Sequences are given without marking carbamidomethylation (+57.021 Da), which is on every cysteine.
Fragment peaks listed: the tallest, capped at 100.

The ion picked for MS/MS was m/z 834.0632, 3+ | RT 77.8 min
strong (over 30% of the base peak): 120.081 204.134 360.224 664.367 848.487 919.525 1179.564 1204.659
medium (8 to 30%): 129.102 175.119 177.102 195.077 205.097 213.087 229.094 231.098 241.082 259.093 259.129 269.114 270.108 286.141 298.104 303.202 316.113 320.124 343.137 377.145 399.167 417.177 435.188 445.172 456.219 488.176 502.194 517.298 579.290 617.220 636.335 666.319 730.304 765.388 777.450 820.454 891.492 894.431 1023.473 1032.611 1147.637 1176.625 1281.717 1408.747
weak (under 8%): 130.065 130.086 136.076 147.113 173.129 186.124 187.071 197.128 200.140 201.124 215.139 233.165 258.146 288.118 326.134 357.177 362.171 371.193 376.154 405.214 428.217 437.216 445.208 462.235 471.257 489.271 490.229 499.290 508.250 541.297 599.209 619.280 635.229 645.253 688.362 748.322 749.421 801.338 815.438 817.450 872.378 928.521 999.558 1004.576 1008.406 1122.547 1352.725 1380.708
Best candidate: NNNIYEMEITVGVEEVSAAFDR (99%)
Modified residues: none; Chemical formula: C107H166N28O39S; Theoretical neutral mass: 2499.1588 Da; Error: +3.6 ppm; Bonds covered: 16 of 21; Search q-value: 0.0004; Protein match: Trigger factor (tig, A0A857DJN7); Location: 9-30; Taxon: Dehalobacter restrictus
Ion assignments:
120.081  F immonium
136.076  Y immonium
175.119  y1
229.094  b2
258.146  int(TVG)
286.141  int(GVE)
343.137  b3
437.216  y3
456.219  b4
508.250  y4
579.290  y5
619.280  b5
666.319  y6
730.304  b6-H2O
748.322  b6
765.388  y7
894.431  y8
1008.406  b8
1023.473  y9
1122.547  y10
1179.564  y11

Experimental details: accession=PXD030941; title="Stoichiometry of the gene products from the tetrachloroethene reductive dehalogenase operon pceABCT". The sample was obtained from Dehalobacter restrictus. The sample was digested using trypsin. Measured on Orbitrap Exploris 480 (HCD).